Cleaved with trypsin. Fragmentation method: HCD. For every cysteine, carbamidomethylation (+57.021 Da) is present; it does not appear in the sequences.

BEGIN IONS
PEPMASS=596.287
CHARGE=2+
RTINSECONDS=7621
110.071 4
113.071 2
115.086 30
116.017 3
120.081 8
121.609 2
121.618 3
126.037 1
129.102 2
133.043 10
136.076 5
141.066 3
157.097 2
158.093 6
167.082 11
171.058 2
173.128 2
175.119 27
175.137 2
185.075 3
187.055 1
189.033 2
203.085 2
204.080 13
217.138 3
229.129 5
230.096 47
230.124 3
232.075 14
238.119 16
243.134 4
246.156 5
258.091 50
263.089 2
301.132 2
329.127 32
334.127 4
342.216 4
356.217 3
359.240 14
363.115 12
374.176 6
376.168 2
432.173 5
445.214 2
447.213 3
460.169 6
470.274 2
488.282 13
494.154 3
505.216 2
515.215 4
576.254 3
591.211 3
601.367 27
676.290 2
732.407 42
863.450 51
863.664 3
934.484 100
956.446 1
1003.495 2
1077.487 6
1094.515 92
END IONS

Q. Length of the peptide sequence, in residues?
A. 10 residues long.

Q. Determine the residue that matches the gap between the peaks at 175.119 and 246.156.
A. Observed difference: 71.037. Matching residue: alanine (A). Residue mass: 71.037.

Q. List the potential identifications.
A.
1. PCAMMLELAR - 99%

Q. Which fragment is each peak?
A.
133.043,immonium C(cam)
158.093,y1-NH3
175.119,y1
203.085,int(AM)
204.080,int(CA-CO)
229.129,y2-NH3
230.096,a2
232.075,int(CA)
243.134,int(LE)
246.156,y2
258.091,b2
263.089,int(MM)
301.132,a3
329.127,b3
334.127,int(AMM)
342.216,y3-NH3
356.217,int(LEL)
359.240,y3
363.115,int(CAM)
374.176,int(MLE)
432.173,a4
447.213,int(AMML)
460.169,b4
470.274,y4-H2O
488.282,y4
494.154,int(CAMM)
505.216,int(MMLE)
591.211,b5
601.367,y5
732.407,y6
863.450,y7
934.484,y8
1077.487,y9-NH3
1094.515,y9

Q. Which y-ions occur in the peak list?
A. y1, y2, y3, y4, y5, y6, y7, y8 and y9.

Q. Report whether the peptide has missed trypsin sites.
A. Count: 0.